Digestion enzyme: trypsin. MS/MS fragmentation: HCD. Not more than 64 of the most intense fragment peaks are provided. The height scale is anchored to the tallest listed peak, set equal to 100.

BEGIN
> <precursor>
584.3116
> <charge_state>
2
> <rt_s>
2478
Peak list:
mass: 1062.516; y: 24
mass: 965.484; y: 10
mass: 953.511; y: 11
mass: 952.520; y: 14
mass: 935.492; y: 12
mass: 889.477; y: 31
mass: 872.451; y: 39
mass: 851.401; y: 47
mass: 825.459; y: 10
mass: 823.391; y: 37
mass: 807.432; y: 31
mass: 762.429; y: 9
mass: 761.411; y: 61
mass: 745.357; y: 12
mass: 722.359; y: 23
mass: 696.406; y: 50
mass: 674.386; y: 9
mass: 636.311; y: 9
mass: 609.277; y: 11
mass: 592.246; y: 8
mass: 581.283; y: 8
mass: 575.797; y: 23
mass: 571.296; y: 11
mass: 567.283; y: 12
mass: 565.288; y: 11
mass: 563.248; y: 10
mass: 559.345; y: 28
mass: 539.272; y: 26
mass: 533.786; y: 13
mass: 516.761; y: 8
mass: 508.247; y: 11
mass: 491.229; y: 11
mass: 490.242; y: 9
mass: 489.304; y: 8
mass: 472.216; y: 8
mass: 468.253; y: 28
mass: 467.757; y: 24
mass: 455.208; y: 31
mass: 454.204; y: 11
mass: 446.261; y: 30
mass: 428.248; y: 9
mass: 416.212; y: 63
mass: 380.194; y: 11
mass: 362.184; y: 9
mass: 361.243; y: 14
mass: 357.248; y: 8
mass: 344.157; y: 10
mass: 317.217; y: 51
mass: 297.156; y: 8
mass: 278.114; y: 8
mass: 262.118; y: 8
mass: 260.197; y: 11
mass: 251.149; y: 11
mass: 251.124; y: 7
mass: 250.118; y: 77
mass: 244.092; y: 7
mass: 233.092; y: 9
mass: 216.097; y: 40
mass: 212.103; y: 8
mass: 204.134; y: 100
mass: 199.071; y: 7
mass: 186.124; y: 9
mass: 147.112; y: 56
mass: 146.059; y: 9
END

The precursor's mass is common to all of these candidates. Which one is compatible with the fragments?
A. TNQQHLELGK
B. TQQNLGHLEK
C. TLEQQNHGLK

A. b and y ions matched: 14 for A, 4 for B and 5 for C.

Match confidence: firm, 99%
Assigned peaks: 147.112 (y1), 186.124 (y2-H2O), 199.071 (b2-NH3), 204.134 (y2), 216.097 (b2), 251.149 (int. HL), 317.217 (y3), 344.157 (b3), 362.184 (int. HLE-H2O), 380.194 (int. HLE), 428.248 (y4-H2O), 446.261 (y4), 454.204 (b4-H2O), 467.757 (y8-H2O^2), 468.253 (y8-NH3^2), 472.216 (b4), 533.786 (y9^2), 559.345 (y5), 575.797 (p-NH3^2), 581.283 (a5), 592.246 (b5-NH3), 609.277 (b5), 696.406 (y6), 722.359 (b6), 807.432 (y7-NH3), 851.401 (b7), 935.492 (y8-NH3), 952.520 (y8)